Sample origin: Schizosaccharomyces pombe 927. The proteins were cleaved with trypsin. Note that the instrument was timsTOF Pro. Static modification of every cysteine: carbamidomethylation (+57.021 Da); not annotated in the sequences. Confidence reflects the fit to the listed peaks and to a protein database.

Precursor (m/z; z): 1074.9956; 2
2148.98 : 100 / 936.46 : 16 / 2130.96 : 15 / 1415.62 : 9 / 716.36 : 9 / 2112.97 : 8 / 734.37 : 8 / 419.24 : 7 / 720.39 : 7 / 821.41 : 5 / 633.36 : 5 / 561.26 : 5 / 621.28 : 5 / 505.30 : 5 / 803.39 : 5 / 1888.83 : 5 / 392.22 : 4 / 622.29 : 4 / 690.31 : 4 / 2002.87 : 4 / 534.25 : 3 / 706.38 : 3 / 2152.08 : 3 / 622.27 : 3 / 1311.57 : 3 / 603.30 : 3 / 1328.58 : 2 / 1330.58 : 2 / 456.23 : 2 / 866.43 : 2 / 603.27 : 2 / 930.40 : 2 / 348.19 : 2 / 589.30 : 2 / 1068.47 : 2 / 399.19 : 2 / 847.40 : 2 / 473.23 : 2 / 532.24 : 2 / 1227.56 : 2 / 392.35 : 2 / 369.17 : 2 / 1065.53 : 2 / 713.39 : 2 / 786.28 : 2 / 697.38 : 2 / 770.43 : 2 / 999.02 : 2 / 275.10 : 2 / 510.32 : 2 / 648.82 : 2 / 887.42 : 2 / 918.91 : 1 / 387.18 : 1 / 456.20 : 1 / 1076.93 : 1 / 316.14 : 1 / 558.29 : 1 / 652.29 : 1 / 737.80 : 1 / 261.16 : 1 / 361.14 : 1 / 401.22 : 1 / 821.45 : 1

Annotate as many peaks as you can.
392.22: y4
505.30: y5 +L
633.36: y6 +Q
720.39: y7 +S
936.46: y9 +TD
1227.56: y11 +CM
1328.58: y12 +T
1415.62: y13 +S
1888.83: y18
261.16: b2 +FI
348.19: b3 +S
419.24: b4 +A
534.25: b5 +D
621.28: b6 +S
734.37: b7 +L
821.41: b8 +S
2002.87: b19
1311.57: y12-NH3
401.22: b4-H2O
603.27: b6-H2O
716.36: b7-H2O
803.39: b8-H2O
706.38: a7
2148.98: prec
361.14: int SADS

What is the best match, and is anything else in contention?
* FISADSLSTCMTDSQLSASK, probability 99%

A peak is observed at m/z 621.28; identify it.
The signal at m/z 621.28 is annotated b6: the first 6 residues (FISADS), charge 1+.

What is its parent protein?
TRP-like ion channel pkd2 (pkd2, Q09917), residues 27 to 46.